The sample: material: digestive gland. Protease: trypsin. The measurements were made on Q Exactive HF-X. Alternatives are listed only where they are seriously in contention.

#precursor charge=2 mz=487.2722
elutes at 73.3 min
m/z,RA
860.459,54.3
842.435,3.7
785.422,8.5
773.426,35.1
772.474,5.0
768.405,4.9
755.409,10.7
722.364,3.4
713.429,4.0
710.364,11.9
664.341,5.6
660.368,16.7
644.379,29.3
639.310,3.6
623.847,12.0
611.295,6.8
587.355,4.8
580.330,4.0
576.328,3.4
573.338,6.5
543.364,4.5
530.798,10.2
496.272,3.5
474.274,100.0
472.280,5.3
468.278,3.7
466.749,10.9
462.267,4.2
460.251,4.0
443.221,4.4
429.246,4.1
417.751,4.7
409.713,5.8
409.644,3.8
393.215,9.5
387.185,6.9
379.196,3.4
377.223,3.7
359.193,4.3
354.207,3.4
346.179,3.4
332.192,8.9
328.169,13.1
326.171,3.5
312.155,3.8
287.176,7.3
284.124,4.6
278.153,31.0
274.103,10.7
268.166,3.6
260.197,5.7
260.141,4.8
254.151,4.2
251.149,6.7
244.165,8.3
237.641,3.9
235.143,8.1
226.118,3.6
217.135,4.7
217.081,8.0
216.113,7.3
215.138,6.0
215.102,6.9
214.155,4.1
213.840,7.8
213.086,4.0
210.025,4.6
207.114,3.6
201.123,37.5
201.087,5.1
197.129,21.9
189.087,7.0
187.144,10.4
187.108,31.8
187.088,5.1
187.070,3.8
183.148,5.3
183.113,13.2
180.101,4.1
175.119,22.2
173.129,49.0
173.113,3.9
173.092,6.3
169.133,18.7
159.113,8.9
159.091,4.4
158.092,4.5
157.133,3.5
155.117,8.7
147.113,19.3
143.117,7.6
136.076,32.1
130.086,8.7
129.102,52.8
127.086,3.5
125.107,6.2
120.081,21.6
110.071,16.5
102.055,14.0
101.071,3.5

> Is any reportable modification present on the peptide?
No reportable modification.

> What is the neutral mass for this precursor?
Computed: 972.530 Da. Method: (m/z − 1.00728) × 2.

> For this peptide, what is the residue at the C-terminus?
K, that is, lysine.

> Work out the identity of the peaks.
147.113 is y1 +K; 278.153 is y2 +M; 377.223 is y3 +V; 474.274 is y4 +P; 237.641 is y4^2; 587.355 is y5 +L; 644.379 is y6 +G; 773.426 is y7 +E; 860.459 is y8 +S; 201.123 is b2 +LS; 387.185 is b4 +EG; 129.102 is y1-H2O; 130.086 is y1-NH3; 260.141 is y2-H2O; 755.409 is y7-H2O; 183.113 is b2-H2O; 312.155 is b3-H2O; 173.129 is a2; 359.193 is a4; 268.166 is int. GLP; 274.103 is int. SEG; 328.169 is int. PVM; 102.055 is E immonium

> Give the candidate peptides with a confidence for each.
{"LSEGLPVMK": "99%"}

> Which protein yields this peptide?
Uncharacterized protein (DPMN_059409, A0A9D4C424, Dreissena polymorpha), residues 1160 to 1168.

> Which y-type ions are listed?
y1, y2, y3, y4, y5, y6, y7 and y8.

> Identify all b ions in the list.
b2 and b4.